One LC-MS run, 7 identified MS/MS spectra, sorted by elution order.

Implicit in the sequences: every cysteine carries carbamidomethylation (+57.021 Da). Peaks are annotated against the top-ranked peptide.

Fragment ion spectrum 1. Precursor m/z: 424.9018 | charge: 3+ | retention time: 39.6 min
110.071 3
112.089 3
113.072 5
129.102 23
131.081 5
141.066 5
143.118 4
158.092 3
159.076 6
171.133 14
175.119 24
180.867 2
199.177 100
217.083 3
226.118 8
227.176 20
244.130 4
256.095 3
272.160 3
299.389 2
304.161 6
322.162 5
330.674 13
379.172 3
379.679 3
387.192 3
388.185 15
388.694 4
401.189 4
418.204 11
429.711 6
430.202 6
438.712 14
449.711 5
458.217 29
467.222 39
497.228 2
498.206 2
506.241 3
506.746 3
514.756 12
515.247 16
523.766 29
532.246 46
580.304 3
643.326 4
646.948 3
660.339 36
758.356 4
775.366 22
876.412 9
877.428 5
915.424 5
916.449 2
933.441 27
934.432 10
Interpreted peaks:
ion	m/z
y(1)+	175.119
y(2)+	304.161
y(3)+	418.204
y(4)+	532.246
y(5)+	660.339
y(5)++	330.674
y(6)+	775.366
y(6)++	388.185
y(7)+	876.412
y(7)++	438.712
y(8)+	933.441
y(8)++	467.222
y(9)++	523.766
y(10)++	580.304
b(2)+	227.176
y(1)-NH3+	158.092
y(5)-NH3++	322.162
y(6)-NH3++	379.679
y(7)-H2O++	429.711
y(7)-NH3++	430.202
y(8)-H2O+	915.424
y(8)-H2O++	458.217
y(9)-H2O++	514.756
y(9)-NH3++	515.247
a(2)+	199.177
int GT-CO	131.081
int GT-H2O	141.066
int GT	159.076
int TD	217.083
int DK	244.130
int LGT	272.160
Interpretation: IILGTDKNNER
How sure: near certain, 99%
Could also be: none close

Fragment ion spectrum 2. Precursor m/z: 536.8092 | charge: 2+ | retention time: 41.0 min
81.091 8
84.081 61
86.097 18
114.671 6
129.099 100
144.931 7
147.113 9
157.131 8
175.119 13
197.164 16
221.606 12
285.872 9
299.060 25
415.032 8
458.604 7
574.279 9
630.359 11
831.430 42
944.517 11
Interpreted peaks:
ion	m/z
y(1)+	175.119
y(6)+	630.359
y(8)+	831.430
y(9)+	944.517
Imm-K-NH3	84.081
Imm-L/I	86.097
Interpretation: KISNGIGVER
How sure: very likely, 90%
Could also be: none close

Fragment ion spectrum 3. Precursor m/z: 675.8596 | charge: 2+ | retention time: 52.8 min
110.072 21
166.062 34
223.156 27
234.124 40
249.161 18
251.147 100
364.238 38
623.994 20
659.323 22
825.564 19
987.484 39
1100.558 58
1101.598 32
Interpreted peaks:
ion	m/z
y(6)+	659.323
y(9)+	987.484
y(10)+	1100.558
b(2)+	251.147
b(3)+	364.238
a(2)+	223.156
Imm-H	110.072
Interpretation: LHLNTLGNPESR
How sure: very likely, 90%
Could also be: none close

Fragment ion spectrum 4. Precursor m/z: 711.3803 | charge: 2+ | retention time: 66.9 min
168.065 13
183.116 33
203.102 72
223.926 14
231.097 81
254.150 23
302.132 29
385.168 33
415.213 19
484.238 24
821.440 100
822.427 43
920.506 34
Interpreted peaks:
ion	m/z
y(7)+	821.440
y(8)+	920.506
b(2)+	231.097
b(3)+	302.132
b(4)-H2O+	385.168
b(5)-H2O+	484.238
a(2)+	203.102
Interpretation: TEATVVPFSTLEK
How sure: very likely, 90%
Could also be: none close

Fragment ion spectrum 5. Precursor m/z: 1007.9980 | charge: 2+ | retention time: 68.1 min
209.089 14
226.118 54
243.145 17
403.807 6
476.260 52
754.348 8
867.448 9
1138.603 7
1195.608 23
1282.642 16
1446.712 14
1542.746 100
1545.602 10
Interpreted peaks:
ion	m/z
y(4)+	476.260
y(6)+	754.348
y(10)+	1138.603
y(11)+	1195.608
y(12)+	1282.642
y(14)+	1542.746
int NK	243.145
Interpretation: ETNKPYSGTAVIYDFGPR
How sure: very likely, 90%
Could also be: none close

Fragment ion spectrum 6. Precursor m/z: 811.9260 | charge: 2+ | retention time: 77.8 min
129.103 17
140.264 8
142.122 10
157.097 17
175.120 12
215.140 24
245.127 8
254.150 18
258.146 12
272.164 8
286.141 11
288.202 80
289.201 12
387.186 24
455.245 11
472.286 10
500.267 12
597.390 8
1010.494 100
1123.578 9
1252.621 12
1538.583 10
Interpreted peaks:
ion	m/z
y(1)+	175.120
y(2)+	288.202
y(8)+	1010.494
y(9)+	1123.578
y(10)+	1252.621
b(2)+	215.140
b(3)+	272.164
b(5)+	500.267
b(3)-H2O+	254.150
int GV-CO	129.103
int GV	157.097
int PF	245.127
int TGV	258.146
int GVE	286.141
int TGVE	387.186
Interpretation: ITGVEIPFYEADIR
How sure: near certain, 99%
Could also be: none close

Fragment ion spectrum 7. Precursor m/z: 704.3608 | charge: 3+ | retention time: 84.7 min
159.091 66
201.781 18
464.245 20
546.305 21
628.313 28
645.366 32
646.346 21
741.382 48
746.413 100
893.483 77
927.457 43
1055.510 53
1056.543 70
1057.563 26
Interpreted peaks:
ion	m/z
y(5)+	546.305
y(6)+	645.366
y(7)+	746.413
y(8)+	893.483
y(9)+	1056.543
b(6)+	628.313
b(7)+	741.382
b(8)+	927.457
b(8)++	464.245
b(9)+	1055.510
Imm-W	159.091
Interpretation: AGLDRDIWQYFTVNTGVR
How sure: very likely, 90%
Could also be: none close

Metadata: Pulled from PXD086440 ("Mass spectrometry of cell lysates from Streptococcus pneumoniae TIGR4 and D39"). Organisms in this study: Streptococcus pneumoniae TIGR4 and Streptococcus pneumoniae D39. Cell lysates of Streptococcus pneumoniae strains TIGR4, a TIGR4 prp deletion mutant and D39 were fractionated by size-exclusion chromatography to identify an unknown protease. Protein bands from SDS-PAGE of the collected fractions were excised and identified by LC-MS/MS. Sample conditions: strain: D39; genotype: wild type; material: cell lysate; extract: size-exclusion fractions 4-5, >10 kDa, SDS-PAGE band. The proteins had been digested by trypsin. The experiment used Q Exactive HF as its mass spectrometer.